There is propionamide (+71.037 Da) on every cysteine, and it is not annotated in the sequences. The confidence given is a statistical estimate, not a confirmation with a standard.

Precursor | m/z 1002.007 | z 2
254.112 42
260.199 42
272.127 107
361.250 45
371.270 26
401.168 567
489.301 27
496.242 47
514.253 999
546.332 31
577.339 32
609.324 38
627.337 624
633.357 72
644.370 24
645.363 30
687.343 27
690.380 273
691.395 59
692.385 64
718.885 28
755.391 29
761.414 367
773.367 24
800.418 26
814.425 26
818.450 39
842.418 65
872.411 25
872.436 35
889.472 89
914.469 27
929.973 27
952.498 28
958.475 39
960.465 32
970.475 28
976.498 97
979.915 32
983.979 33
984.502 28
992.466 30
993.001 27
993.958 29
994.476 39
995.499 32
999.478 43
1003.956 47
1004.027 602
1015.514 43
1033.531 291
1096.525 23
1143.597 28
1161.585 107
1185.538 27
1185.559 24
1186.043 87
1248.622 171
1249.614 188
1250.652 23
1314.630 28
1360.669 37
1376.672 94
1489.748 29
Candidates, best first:
  [Formyl]-TAAELLQSQGSQAGGSQTLK - probable, 90%
Modified residues: formylation on the N-terminus; Elemental formula: C82H139N25O33; Calculated monoisotopic mass: 2001.9967 Da; Share of listed intensity explained: 70%; Species: Homo sapiens; Measured neutral mass: 2001.999 Da
Assignments:
b5	514.253
b6	627.337
b4	401.168
y8	761.414
y11	1033.531
y7	690.380
y13	1248.622
b3	272.127
y12	1161.585
y10	976.498
y14	1376.672
y9	889.472
y6	633.357
b8	842.418
b5-H2O	496.242
y3	361.250
y11-H2O	1015.514
b3-H2O	254.112
y2	260.199
b6-H2O	609.324
y9-NH3	872.436
b7	755.391
y15	1489.748
b9	970.475
y12-H2O	1143.597
precursor-H2O 2+	993.001
y4	489.301
a8	814.425
b11-H2O	1096.525

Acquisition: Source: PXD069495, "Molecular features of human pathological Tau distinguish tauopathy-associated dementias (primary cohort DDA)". Taxonomy: Homo sapiens. The proteins were cleaved with trypsin. The instrument used was timsTOF Pro.